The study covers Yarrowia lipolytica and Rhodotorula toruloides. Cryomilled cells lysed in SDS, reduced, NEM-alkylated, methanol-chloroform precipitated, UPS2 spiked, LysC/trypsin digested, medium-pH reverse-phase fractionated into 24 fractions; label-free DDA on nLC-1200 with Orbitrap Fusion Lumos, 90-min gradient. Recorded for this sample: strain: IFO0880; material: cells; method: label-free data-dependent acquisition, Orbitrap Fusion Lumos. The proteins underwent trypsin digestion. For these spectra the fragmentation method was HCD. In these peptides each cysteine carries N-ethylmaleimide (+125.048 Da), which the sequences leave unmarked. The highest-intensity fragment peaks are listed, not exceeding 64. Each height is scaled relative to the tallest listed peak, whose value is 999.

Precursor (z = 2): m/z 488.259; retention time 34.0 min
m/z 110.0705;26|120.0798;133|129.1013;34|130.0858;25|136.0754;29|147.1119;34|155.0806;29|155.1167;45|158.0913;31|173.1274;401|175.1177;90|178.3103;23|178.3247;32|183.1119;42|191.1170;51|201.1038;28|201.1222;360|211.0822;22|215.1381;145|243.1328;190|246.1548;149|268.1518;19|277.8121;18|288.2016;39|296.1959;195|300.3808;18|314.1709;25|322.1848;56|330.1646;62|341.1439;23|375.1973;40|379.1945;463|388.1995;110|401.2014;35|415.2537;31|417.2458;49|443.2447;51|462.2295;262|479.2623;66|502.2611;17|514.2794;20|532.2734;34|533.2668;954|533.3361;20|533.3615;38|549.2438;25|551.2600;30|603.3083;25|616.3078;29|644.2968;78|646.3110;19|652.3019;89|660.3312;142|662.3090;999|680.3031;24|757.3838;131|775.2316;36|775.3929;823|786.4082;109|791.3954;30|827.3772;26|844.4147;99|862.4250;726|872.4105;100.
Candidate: LSLEASEAR (prob. 0.99)
Molecular formula: C40H70N12O16
Matched intensity: 80%
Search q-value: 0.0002
Residues the ladder does not order: none
Fragment ions:
158.0913  y_1-NH3
173.1274  a_2
175.1177  y_1
183.1119  b_2-H2O
201.1222  b_2
215.1381  internal LE-CO
243.1328  internal LE
246.1548  y_2
296.1959  b_3-H2O
314.1709  internal LEA
330.1646  internal SLE
375.1973  y_3
379.1945  y_7-H2O^2+
388.1995  y_7^2+
401.2014  internal SLEA
415.2537  a_4
443.2447  b_4
462.2295  y_4
514.2794  b_5
533.2668  y_5
644.2968  y_6-H2O
662.3090  y_6
757.3838  y_7-H2O
775.3929  y_7
844.4147  y_8-H2O
862.4250  y_8